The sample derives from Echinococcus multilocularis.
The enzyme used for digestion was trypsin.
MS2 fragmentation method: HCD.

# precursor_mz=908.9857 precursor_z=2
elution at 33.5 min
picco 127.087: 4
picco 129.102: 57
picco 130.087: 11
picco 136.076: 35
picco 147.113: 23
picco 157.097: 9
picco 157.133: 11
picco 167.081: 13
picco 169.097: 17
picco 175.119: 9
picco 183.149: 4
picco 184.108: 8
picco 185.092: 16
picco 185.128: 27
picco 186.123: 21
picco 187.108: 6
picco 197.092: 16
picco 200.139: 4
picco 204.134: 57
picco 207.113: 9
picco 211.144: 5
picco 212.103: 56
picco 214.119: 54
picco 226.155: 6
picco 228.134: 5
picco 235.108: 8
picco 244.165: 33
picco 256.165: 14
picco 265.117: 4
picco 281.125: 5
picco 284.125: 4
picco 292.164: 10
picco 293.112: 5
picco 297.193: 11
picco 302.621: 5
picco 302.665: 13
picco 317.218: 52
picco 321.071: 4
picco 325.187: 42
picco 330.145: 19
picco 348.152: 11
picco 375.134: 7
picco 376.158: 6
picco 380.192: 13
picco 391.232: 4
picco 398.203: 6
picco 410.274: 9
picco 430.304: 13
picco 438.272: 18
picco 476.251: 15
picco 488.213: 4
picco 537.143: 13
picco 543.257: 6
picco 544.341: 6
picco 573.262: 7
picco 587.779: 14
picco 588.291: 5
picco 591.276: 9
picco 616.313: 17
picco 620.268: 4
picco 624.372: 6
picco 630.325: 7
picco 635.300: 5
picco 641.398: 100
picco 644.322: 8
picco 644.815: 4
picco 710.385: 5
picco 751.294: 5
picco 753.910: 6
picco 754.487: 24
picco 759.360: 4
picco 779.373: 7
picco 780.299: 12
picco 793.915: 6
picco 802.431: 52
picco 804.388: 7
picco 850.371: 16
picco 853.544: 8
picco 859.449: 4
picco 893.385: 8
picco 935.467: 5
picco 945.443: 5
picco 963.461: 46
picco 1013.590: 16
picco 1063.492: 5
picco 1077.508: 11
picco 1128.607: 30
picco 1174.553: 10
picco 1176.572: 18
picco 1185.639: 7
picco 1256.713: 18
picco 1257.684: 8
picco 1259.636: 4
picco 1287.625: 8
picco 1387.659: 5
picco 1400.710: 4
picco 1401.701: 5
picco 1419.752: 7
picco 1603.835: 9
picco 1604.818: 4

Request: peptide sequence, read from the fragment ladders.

The precursor appears at m/z 908.9857 with charge 2+; its neutral mass is 1815.957 Da.

y fragments, read from the C-terminus, starting with one water and one proton (19.018):
y1 147.113: +128.095 = K
y2 204.134: +57.021 = G
y3 317.218: +113.084 = L/I
y4 430.304: +113.086 = L/I
y5 544.341: +114.037 = N
y6 641.398: +97.057 = P
y7 754.487: +113.089 = L/I
y8 853.544: +99.057 = V
y9 1013.590: +160.046 = C(+57.02)
y10 1128.607: +115.017 = D
y11 1256.713: +128.106 = K
The whole peptide (MH+) lies 560.25 above the last y ion, matching a stretch of undetermined residues

The b ions, taken from the N-terminus, build up from a proton (1.007):
b2 214.119: +213.112 = perhaps G + R, or N + V (order unknown)
b4 398.203: +184.084 = perhaps P + S (order unknown)
b ion 804.388: +406.185 = a stretch of undetermined residues
b ion 1063.492: +259.104 = perhaps C(+57.02) + V, or M + Q (order unknown)
b ion 1176.572: +113.080 = L/I
b ion 1387.659: +211.087 = perhaps N + P (order unknown)

Given the precursor mass, the b ion at 398.203 and the y ion at 1256.713 break bonds that are 163.06 apart: Y

Combined: [gap 213.112][gap 184.084]YKDC(cam)VLPNLLGK. These steps give only the mass of each gap. I and L are not distinguished.

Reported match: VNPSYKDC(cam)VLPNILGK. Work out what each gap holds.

213.112: VN, 213.111 by calculation
184.084: PS, 184.085 by calculation
Its calculated mass is 1815.955 Da, and the precursor gives 1815.957.

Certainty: 0.99
Peak identities: y1-H2O 129.102, y1-NH3 130.087, Imm-Y 136.076, y1 147.113, int PS-CO 157.097, int PS-H2O 167.081, int LP-CO 183.149, int NP-CO 184.108, int PS 185.092, a2 186.123, y2-NH3 187.108, b2-NH3 197.092, int NI-CO 200.139, y2 204.134, int LP 211.144, int NP 212.103, b2 214.119, int NI 228.134, int YK 292.164, y3 317.218, int LPN 325.187, int DC(cam)V 375.134, b4-H2O 380.192, b4 398.203, y4 430.304, int LPNI 438.272, int PSYK 476.251, b5-H2O 543.257, y5 544.341, int PSYKD 591.276, y6-NH3 624.372, y6 641.398, y12++ 710.385, y13++ 753.910, y7 754.487, y14-NH3++ 793.915, y14++ 802.431, b7 804.388, y8 853.544, y15++ 859.449, y9 1013.590, b9 1063.492, y10 1128.607, b10 1176.572, y11 1256.713, b12 1387.659, y12 1419.752, y14 1603.835